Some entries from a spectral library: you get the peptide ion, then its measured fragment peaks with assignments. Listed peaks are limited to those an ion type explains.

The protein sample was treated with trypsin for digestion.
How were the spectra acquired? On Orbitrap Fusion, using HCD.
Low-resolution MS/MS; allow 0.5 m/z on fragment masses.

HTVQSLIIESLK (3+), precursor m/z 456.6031
120.17[100.0] = b2(2+), 129.15[19.8] = y1-18, 147.10[17.7] = y1, 221.15[8.0] = b2-18, 239.08[18.1] = b2, 260.20[16.5] = y2,
330.22[14.9] = y3-17, 338.23[20.8] = b3, 347.29[23.7] = y3, 466.23[14.9] = b4, 476.36[29.0] = y4, 477.29[11.3] = y4 13C,
535.32[39.5] = b5-18, 553.25[38.9] = b5, 554.19[15.2] = b5 13C, 589.41[52.3] = y5, 590.42[19.2] = y5 13C, 648.41[16.8] = b6-18,
666.44[14.8] = b6, 702.52[38.8] = y6, 703.50[22.3] = y6 13C
Estimated confidence: near certain, 99%

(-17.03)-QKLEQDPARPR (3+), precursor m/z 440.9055
175.16[9.0] = y1, 222.22[6.2] = b2-18, 240.19[13.3] = b2, 272.24[8.3] = y2, 298.84[100.0] = y5(2+), 335.28[6.7] = b3-18,
353.35[8.0] = b3, 420.40[11.4] = y7(2+), 485.02[27.0] = y8(2+), 541.53[36.2] = y9(2+)
Estimated confidence: near certain, 99%